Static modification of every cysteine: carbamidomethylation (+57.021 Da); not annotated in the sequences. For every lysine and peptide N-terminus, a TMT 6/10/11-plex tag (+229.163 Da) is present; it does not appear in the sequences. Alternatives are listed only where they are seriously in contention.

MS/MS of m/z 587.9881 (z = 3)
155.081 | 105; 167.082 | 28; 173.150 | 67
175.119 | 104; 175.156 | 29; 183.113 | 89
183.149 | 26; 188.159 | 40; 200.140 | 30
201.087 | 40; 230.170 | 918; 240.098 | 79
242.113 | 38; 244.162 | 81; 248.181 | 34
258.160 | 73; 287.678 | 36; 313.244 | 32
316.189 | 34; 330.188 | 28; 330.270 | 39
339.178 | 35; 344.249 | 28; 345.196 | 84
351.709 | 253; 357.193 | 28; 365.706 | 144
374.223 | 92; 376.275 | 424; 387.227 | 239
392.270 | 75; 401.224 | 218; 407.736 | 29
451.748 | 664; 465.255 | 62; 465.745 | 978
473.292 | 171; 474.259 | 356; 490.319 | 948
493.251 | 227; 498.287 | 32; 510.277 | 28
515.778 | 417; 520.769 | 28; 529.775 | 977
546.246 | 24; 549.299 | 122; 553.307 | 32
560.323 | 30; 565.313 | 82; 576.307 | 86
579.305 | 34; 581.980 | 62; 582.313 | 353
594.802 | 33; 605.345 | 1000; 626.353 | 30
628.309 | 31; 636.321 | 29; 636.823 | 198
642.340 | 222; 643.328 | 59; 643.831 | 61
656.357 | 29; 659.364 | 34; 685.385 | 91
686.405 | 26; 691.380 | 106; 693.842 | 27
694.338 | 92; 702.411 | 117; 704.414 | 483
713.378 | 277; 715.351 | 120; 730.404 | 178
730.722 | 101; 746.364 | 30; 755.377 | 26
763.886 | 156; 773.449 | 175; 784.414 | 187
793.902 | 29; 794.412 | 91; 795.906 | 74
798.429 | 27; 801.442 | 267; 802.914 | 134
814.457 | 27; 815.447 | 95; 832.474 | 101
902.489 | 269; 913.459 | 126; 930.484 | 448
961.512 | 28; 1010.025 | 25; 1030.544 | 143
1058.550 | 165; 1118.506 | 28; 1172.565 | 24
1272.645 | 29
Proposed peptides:
- RESGAAEQVDNK 0.99
Error: +0.1 ppm
Explained intensity: 66%
Cleavages seen: 9 of 11
Protein: Rabankyrin-5 (ANKFY1, Q9P2R3)
Protein positions: 859-870
Order not shown by the fragments: R1-E2, S3-G4
Annotation:
  201.087 internal-AE
  230.170 intact tag
  258.160 b2^2
  330.188 b4^2
  357.193 b5-17^2
  365.706 b5^2
  376.275 y1
  401.224 b6^2
  407.736 y5-18^2
  465.745 b7^2
  473.292 y2-17
  490.319 y2
  498.287 b2-17
  520.769 b8-18^2
  529.775 b8^2
  579.305 b9^2
  581.980 precursor-18^3
  582.313 precursor-17^3
  605.345 y3
  628.309 b10-17^2
  636.823 b10^2
  642.340 b4-17
  659.364 b4
  686.405 y4-18
  693.842 b11^2
  702.411 a5
  704.414 y4
  713.378 b5-17
  730.404 b5
  773.449 a6
  784.414 b6-17
  801.442 b6
  814.457 y5-18
  815.447 y5-17
  832.474 y5
  902.489 a7
  913.459 b7-17
  930.484 b7
  961.512 y6
  1030.544 a8
  1058.550 b8
  1272.645 b10

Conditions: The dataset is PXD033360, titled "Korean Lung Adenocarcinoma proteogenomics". The sample comes from Homo sapiens. Conditions of this sample: material: lung tissue; clinical group: never-smoker lung adenocarcinoma without EGFR or ALK alteration; extract: tryptic peptides, high-pH reversed-phase fraction, global proteome; fraction: 14. Digested with trypsin. Instrument used: Q Exactive. Fragmentation used: HCD.